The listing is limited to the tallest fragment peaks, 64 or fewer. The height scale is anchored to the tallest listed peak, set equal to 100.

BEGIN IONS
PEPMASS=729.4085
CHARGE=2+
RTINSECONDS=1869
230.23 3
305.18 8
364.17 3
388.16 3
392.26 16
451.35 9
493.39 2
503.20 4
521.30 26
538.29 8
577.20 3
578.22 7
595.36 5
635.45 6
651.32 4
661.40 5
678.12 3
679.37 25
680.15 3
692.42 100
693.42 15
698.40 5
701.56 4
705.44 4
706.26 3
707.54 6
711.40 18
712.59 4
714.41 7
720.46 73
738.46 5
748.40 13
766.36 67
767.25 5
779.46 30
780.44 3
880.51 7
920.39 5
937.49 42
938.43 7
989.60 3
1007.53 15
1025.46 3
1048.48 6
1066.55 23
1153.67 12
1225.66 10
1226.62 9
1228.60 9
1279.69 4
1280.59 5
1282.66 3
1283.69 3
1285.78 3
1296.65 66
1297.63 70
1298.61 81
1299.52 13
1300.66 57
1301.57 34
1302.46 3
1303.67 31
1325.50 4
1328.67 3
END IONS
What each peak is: y1 +K[TMTpro] (451.35), y2 +S (538.29), y3 +G (595.36), y4 +P (692.42), y5 +S (779.46), y6 +T (880.51), y7 +G (937.49), y8 +E (1066.55), b1 +[TMTpro]-S (392.26), b2 +E (521.30), b3 +G (578.22), b4 +T (679.37), b5 +S (766.36), b7 +PG (920.39), b8 +S (1007.53), y8-H2O (1048.48), b2-H2O (503.20), b4-H2O (661.40), b5-H2O (748.40), b8-H2O (989.60), a1 (364.17), a2 (493.39), a4 (651.32), a5 (738.46), prec-H2O^2+ (720.46), y4 iso1 (693.42), b5 iso1 (767.25), y5 iso1 (780.44), y7 iso1 (938.43)
Sequence: [TMTpro]-SEGTSPGSK[TMTpro]
Chance of being right: 0.99
Other possibilities: none
Modifications: a TMTpro tag on the N-terminus and a TMTpro tag on K9 | Chemical formula: C49[13C]14H106N12[15N]4O22 | Monoisotopic mass: 1456.8019 Da | Mass error: +0.4 ppm | Backbone bonds with an ion: 8 of 8 | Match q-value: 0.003 | From protein: ALK tyrosine kinase receptor (ALK, Q9UM73) | Observed mass: 1456.802 Da | Termini: one end was not made by the enzyme

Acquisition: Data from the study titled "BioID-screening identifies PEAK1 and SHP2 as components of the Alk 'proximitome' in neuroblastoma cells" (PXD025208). Source organism: Homo sapiens. The sample: strain: neuroblastoma cell line expressing inducible ALK-BirA*; material: cells; extract: streptavidin pull-down of biotinylated proteins. Proteolysis was carried out with trypsin. Instrument: Orbitrap Fusion Lumos, CID. Fragment m/z values are accurate only to about 0.5.